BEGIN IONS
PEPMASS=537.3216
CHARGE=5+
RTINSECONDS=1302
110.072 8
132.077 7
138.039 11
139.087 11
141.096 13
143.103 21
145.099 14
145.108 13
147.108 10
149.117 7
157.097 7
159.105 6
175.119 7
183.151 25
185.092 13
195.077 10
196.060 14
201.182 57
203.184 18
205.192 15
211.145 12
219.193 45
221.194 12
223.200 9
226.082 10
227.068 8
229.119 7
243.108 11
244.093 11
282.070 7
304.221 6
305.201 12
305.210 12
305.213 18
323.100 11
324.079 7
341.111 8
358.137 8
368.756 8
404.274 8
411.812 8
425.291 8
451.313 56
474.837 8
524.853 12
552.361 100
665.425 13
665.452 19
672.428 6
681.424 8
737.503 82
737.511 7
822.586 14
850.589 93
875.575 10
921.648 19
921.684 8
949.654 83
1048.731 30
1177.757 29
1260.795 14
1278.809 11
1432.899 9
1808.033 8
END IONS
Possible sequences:
1. (itraq8)-K(itraq8)LVVETTANQDPLITK(itraq8) (99%)
Monoisotopic mass: 2681.6095 Da
Matched intensity: 45%
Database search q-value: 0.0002
Source protein: Superoxide dismutase (Ahy_A10g048729, A0A445B5S3)
Organism: Arachis hypogaea
Observed mass: 2681.572 Da
Matched peaks:
mz,ion
243.11,int(NQ)
244.09,int(QD)
305.21,intact tag
451.31,y1
552.36,y2
665.45,y3
681.42,b7-18(2+)
737.51,b1
822.59,a2
850.59,b2
875.58,y5
921.68,a3
949.65,b3
1048.73,b4
1177.76,b5
1260.80,b6-18
1278.81,b6
1432.90,b8-18
1808.03,b11

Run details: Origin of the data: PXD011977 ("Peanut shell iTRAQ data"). The sample was prepared from Arachis hypogaea. The sample: run type: fraction series; material: shell; extract: high-pH reversed-phase peptide fraction; itraq channels: mixed treatment conditions. The peptides come from proteins digested with trypsin. The measurements were made on TripleTOF 5600.